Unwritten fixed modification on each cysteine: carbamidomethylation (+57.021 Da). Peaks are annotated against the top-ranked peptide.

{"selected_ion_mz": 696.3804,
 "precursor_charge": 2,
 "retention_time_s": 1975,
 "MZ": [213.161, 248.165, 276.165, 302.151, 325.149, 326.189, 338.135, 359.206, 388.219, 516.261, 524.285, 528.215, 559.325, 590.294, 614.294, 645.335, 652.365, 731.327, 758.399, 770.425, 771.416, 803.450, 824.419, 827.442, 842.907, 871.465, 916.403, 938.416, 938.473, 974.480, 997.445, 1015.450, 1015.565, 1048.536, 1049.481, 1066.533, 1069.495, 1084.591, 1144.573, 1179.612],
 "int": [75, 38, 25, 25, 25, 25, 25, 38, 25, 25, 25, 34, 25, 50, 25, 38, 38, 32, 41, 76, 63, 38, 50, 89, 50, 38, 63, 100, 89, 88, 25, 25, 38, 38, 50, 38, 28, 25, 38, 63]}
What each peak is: y8 = 938.473, b2 = 213.161, y10 = 1179.612, y10++ = 590.294, y7 = 824.419, y9-NH3 = 1049.481, y2 = 248.165, y5 = 652.365, b9 = 1015.565, y9 = 1066.533, y4 = 524.285
Possible sequences:
1. VIIQNGDKFETK: very strong, 99%
Modified residues: none
Molecular formula: C62H102N16O20
Intensity explained: 32%
Backbone bonds with an ion: 8 of 11
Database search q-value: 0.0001

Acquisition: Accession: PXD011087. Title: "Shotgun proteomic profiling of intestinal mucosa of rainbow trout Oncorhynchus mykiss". Sampled organism(s): Oncorhynchus mykiss. The digest was prepared with trypsin. Measured on TripleTOF 5600.